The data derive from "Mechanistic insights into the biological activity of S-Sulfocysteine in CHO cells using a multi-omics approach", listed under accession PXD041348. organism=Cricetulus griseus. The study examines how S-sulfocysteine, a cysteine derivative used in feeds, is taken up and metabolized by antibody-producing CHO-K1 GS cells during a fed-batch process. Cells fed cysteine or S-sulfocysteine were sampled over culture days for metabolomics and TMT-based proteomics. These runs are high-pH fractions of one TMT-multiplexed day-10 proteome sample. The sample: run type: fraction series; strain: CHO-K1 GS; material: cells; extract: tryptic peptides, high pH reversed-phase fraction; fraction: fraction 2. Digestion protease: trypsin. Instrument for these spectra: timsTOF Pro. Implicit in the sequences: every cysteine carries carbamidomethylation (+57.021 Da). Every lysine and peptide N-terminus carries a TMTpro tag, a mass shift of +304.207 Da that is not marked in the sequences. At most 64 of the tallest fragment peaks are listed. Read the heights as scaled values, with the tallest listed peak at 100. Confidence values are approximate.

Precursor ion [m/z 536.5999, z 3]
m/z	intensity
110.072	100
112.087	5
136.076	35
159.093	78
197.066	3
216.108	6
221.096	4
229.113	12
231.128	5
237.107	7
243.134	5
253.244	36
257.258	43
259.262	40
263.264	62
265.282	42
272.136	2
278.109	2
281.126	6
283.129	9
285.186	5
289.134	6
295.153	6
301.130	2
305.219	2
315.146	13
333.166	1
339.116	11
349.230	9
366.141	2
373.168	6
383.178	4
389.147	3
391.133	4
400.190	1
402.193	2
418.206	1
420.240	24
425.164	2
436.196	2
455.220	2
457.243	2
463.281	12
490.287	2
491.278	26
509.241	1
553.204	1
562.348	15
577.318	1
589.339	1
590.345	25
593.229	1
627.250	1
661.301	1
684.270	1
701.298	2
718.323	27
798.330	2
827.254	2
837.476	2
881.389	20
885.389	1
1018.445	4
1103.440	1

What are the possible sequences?
DAVHYGGWENR
Certainty: very strong

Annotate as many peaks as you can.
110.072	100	imm H
112.087	5	imm R-NH3
136.076	35	imm Y
159.093	78	imm W
197.066	3	none
216.108	6	none
221.096	4	none
229.113	12	none
231.128	5	none
237.107	7	none
243.134	5	none
253.244	36	none
257.258	43	none
259.262	40	none
263.264	62	none
265.282	42	none
272.136	2	y2-NH3
278.109	2	none
281.126	6	none
283.129	9	none
285.186	5	none
289.134	6	none
295.153	6	none
301.130	2	internal-HY
305.219	2	none
315.146	13	none
333.166	1	none
339.116	11	none
349.230	9	none
366.141	2	none
373.168	6	none
383.178	4	none
389.147	3	none
391.133	4	none
400.190	1	y3-H2O
402.193	2	none
418.206	1	y3
420.240	24	b1
425.164	2	none
436.196	2	none
455.220	2	none
457.243	2	none
463.281	12	a2
490.287	2	none
491.278	26	b2
509.241	1	none
553.204	1	none
562.348	15	a3
577.318	1	none
589.339	1	none
590.345	25	b3
593.229	1	none
627.250	1	none
661.301	1	y5
684.270	1	none
701.298	2	y6-NH3
718.323	27	y6
798.330	2	none
827.254	2	none
837.476	2	none
881.389	20	y7
885.389	1	none
1018.445	4	y8
1103.440	1	none

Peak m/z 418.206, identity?
The peak at m/z 418.206 is the ion y3, which here means the last 3 residues (ENR), charge 1+.

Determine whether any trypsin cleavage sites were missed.
No missed cleavages.

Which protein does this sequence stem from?
Neutral alpha-glucosidase AB (Ganab, A0A8C2MU62), residues 581 to 591; it is shared, with other genes numbering 1.

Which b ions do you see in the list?
b1, b2 and b3.